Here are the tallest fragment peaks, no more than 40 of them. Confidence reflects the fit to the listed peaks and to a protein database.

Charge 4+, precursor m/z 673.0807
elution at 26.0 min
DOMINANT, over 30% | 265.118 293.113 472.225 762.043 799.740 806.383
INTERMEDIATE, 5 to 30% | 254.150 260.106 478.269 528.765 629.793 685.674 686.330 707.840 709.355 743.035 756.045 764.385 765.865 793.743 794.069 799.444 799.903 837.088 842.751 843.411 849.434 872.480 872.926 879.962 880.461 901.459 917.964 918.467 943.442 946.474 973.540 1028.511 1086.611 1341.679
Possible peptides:
1) YELGTAYGHVALGVSDIHGTC(+57.02)EAIR (0.99)
Mods: carbamidomethylation on C21
Chemical formula: C117H181N33O38S
Calculated monoisotopic mass: 2688.2966 Da
Backbone bonds with an ion: 16 of 24
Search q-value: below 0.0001
Organism: Myxococcus xanthus
Assignments: 806.383: y7 | 943.442: y8 | 472.225: y8^2 | 528.765: y9^2 | 629.793: y11^2 | 707.840: y13^2 | 764.385: y14^2 | 799.903: y15^2 | 849.434: y16^2 | 917.964: y17^2 | 946.474: y18^2 | 685.674: y19^3 | 709.355: y20^3 | 743.035: y21^3 | 762.043: y22^3 | 799.740: y23^3 | 842.751: y24^3 | 293.113: b2 | 265.118: a2 | 918.467: y17^2 M+1

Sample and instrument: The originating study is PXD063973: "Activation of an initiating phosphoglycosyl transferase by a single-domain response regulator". Sample source (organism): Myxococcus xanthus DK 1622. Recorded for this sample: strain: DK1622 background; material: cells. Digestion of the proteins employed trypsin. MS/MS on Orbitrap Exploris 480, fragmentation by HCD.